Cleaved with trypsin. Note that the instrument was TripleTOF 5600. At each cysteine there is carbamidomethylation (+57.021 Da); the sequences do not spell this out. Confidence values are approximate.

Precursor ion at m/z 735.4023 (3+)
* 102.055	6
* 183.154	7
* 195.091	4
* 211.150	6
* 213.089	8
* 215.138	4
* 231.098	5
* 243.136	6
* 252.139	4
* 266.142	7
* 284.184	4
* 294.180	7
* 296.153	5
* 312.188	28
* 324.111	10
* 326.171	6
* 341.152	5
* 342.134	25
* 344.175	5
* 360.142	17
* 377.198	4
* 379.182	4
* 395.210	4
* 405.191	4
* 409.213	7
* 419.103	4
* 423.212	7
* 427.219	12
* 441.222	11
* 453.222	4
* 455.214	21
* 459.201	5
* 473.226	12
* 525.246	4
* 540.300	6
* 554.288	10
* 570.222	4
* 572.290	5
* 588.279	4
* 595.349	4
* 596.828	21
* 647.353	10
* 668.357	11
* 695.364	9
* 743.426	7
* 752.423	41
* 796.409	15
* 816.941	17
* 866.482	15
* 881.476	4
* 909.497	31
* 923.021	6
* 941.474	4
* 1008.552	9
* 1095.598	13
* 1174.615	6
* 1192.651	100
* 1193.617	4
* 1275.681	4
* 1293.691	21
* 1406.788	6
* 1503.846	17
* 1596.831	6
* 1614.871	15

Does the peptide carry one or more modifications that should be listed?
Modifications to report: none.

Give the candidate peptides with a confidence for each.
ETEIVEPLTPSVLQNLEHR
Confidence in the match: very high

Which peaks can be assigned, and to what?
{"y3": 441.222, "y5": 668.357, "y6": 796.409, "y7": 909.497, "y8": 1008.552, "y9": 1095.598, "y10": 1192.651, "y10++": 596.828, "y11": 1293.691, "y11++": 647.353, "y12": 1406.788, "y13": 1503.846, "y13++": 752.423, "y14++": 816.941, "y15++": 866.482, "y16++": 923.021, "b2": 231.098, "b3": 360.142, "b4": 473.226, "b5": 572.290, "y3-H2O": 423.212, "y5-NH3++": 326.171, "y11-H2O": 1275.681, "y13-H2O++": 743.426, "y14-H2O": 1614.871, "b2-H2O": 213.089, "b3-H2O": 342.134, "b4-H2O": 455.214, "b5-H2O": 554.288, "a1": 102.055, "int LT": 215.138, "int EI": 243.136, "int PLTPSV": 595.349}